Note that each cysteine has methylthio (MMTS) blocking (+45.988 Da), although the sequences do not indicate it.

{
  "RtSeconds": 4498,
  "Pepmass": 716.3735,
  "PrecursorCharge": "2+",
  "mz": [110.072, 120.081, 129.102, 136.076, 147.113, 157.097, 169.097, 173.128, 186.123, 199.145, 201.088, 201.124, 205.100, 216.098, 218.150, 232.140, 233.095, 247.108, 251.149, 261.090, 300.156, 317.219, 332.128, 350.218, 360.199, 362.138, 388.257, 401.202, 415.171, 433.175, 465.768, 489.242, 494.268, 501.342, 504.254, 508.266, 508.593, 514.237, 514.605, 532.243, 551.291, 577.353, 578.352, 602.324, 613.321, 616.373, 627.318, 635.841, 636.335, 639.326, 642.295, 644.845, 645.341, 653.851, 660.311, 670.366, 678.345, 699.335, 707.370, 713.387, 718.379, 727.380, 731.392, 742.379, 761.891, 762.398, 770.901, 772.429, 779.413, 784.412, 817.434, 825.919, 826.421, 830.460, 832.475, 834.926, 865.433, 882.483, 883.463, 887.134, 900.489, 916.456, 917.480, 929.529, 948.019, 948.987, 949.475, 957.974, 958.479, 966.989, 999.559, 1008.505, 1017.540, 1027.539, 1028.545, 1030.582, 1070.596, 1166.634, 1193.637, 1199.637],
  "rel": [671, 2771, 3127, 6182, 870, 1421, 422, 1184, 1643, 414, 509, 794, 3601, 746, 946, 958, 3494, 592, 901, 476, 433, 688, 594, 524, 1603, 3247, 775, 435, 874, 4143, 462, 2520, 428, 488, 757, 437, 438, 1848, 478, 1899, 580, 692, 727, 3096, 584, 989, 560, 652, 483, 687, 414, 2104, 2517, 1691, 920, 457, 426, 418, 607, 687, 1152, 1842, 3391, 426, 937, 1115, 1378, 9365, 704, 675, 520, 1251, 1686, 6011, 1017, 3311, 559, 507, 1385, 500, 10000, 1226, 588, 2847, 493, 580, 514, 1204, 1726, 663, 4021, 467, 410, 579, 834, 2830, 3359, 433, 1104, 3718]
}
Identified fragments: 900.489 (y8), 772.429 (y7), 433.175 (b4), 999.559 (y9), 1199.637 (y11), 205.100 (a2), 233.095 (b2), 1070.596 (y10), 362.138 (b3), 602.324 (y5), 489.242 (y4), 532.243 (b5), 514.237 (b5-H2O), 360.199 (y3), 883.463 (y8-NH3), 232.140 (y2), 332.128 (internal MEA), 201.088 (internal EA), 882.483 (y8-H2O), 261.090 (internal ME), 300.156 (internal EAV), 642.295 (b6-H2O)
Peptide: TMEAVQGLLEQGR - 99%
Chemical formula: C59H102N18O21S; Precursor error: +9.6 ppm; Backbone bonds with an ion: 9 of 12; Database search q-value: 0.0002; Source protein: Fatty acid synthase (Fasn, P12785); Location: 430-442; Species: Rattus norvegicus; Residues whose order the peaks leave open: T1-M2, G7-L8, G12-R13

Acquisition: The biological source of the sample is Rattus norvegicus. The sample: strain: BXH6 recombinant inbred; material: liver; genotype: wild type. The peptides come from proteins digested with trypsin. Tandem mass spectra were obtained on Orbitrap Exploris 480 by means of HCD fragmentation.